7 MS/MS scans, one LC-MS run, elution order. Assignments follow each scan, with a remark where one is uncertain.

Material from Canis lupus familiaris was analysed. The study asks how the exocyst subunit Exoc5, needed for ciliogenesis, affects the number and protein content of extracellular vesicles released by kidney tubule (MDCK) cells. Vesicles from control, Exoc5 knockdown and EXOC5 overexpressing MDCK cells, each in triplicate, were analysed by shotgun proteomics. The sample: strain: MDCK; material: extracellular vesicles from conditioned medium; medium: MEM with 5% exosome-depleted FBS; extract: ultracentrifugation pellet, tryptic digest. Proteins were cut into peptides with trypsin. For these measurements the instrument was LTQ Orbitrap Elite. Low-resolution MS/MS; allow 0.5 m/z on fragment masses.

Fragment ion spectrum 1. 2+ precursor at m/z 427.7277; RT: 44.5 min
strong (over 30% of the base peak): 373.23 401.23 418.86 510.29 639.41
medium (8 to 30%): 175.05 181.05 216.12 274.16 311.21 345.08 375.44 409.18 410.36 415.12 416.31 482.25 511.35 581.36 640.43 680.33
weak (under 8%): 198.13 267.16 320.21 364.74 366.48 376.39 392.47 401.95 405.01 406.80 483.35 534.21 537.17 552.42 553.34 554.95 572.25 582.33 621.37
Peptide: SQEHVVR
Certainty: 99%
Matched intensity: 70% | Termini: one end was not made by the enzyme
Ion assignments: y1 175.05 | b2-18 198.13 | b2 216.12 | y2 274.16 | y5-18^2+ 311.21 | y5^2+ 320.21 | b3 345.08 | y3 373.23 | parent-18^2+ 418.86 | b4 482.25 | b4 isotope 483.35 | y4 510.29 | y4 isotope 511.35 | a5 553.34 | b5 581.36 | b5 isotope 582.33 | y5-18 621.37 | y5 639.41 | y5 isotope 640.43 | b6 680.33

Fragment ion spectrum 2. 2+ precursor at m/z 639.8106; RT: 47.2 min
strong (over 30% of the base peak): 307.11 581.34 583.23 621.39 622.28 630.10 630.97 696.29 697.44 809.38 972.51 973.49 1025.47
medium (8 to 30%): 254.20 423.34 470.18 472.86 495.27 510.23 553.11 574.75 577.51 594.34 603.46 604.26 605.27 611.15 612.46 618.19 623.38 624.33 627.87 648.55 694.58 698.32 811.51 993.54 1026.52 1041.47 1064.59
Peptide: PRPTEDLYC(cam)K
Certainty: 99%
Matched intensity: 54% | Termini: one end was not made by the enzyme
Ion assignments: b2 254.20 | y2 307.11 | y3 470.18 | b5 581.34 | y4 583.23 | parent-18^2+ 630.97 | b6 696.29 | b6 isotope 697.44 | y5 698.32 | b7 809.38 | b8 972.51 | b8 isotope 973.49 | y8 1025.47 | y8 isotope 1026.52

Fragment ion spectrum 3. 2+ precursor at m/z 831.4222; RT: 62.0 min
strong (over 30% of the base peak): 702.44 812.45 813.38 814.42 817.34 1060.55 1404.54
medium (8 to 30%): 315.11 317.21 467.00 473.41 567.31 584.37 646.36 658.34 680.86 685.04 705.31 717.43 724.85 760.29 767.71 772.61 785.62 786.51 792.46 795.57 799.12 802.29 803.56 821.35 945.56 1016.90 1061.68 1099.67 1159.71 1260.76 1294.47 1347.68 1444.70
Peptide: (cam)-SIGSTVDQGNESIVAK
Certainty: 60%
Ion assignments: b3 315.11 | y3 317.21 | y9^2+ 473.41 | b6-18 584.37 | y6 646.36 | b7 717.43 | y7 760.29 | y8 817.34 | y9 945.56 | y10 1060.55 | y10 isotope 1061.68 | y11 1159.71 | y12 1260.76 | y13 1347.68 | y14 1404.54 | b14 1444.70

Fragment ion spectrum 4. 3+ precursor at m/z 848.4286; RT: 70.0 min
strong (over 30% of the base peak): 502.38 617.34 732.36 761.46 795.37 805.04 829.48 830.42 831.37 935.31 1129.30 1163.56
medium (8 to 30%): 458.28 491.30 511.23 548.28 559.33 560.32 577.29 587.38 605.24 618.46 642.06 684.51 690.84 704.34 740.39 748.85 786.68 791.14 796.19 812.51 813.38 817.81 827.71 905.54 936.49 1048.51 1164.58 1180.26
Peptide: (cam)-KTPVKEPNSENVDISSGGGVTGWK
Certainty: 30%
Runners-up: K(cam)TPVKEPNSENVDISSGGGVTGWK (confidence 5%)
The doubt is over which residue is modified.
Ion assignments under the best match: y4 491.30 | b12^2+ 690.84 | y7 704.34 | b6 740.39 | b13^2+ 748.85 | y8 761.46 | b14^2+ 805.04 | y9-18 830.42 | y9-18 isotope 831.37 | y10 935.31 | y10 isotope 936.49 | y11 1048.51 | y22^2+ 1129.30 | y12 1163.56 | y12 isotope 1164.58

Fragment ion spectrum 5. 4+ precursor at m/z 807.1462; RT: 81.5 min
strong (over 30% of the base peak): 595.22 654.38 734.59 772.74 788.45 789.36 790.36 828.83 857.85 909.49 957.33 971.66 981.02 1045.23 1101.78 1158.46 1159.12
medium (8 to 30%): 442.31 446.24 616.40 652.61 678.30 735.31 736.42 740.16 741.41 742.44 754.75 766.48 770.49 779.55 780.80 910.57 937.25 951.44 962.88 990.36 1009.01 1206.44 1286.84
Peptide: AGPIPEVEEPQRPGQEGTSGNANPASPDLGPR picked at isotope +1
Certainty: 90%
Matched intensity: 33%
Ion assignments: y4 442.31 | b12^2+ 652.61 | y6 654.38 | y7 741.41 | b16^2+ 857.85 | y9 909.49 | y9 isotope 910.57 | b18^2+ 937.25 | y28^3+ 962.88 | b19-18^2+ 971.66 | b20^2+ 1009.01 | b22^2+ 1101.78 | b23^2+ 1158.46

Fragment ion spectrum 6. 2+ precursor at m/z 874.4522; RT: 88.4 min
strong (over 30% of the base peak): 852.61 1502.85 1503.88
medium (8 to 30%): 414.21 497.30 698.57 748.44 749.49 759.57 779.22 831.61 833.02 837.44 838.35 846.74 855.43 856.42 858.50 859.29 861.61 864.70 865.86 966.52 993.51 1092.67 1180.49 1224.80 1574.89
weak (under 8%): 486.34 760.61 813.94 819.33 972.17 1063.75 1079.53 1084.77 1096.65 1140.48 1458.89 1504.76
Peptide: (cam)-TALALLDRPSEYDAR
Certainty: 35%
Ion assignments: b4 414.21 | y8^2+ 497.30 | y7-18 819.33 | y7 837.44 | y8 993.51 | b11 1224.80 | b13 1502.85 | b13 isotope 1503.88

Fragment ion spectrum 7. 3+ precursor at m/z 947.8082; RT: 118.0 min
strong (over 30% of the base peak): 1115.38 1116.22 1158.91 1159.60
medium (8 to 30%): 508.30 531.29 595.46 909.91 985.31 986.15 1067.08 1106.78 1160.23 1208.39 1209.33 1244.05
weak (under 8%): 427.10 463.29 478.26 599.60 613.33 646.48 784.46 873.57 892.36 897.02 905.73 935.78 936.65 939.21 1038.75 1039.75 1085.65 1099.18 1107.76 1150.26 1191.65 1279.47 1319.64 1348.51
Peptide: GGPGSAVSPYPSFNPSSDVAALHN(deam)AITVK
Certainty: 55%
Runners-up: GGPGSAVSPYPSFN(deam)PSSDVAALHNAITVK (confidence 25%)
The doubt is over which residue is modified.
Ion assignments under the best match: b6 427.10 | b7-18 508.30 | y5 531.29 | b8-18 595.46 | b8 613.33 | y6 646.48 | b10 873.57 | y27^3+ 909.91 | y19^2+ 985.31 | y10 1038.75 | y10 isotope 1039.75 | y21^2+ 1115.38 | y22^2+ 1158.91 | b25^2+ 1191.65 | y23^2+ 1208.39 | y24^2+ 1244.05 | b28^2+ 1348.51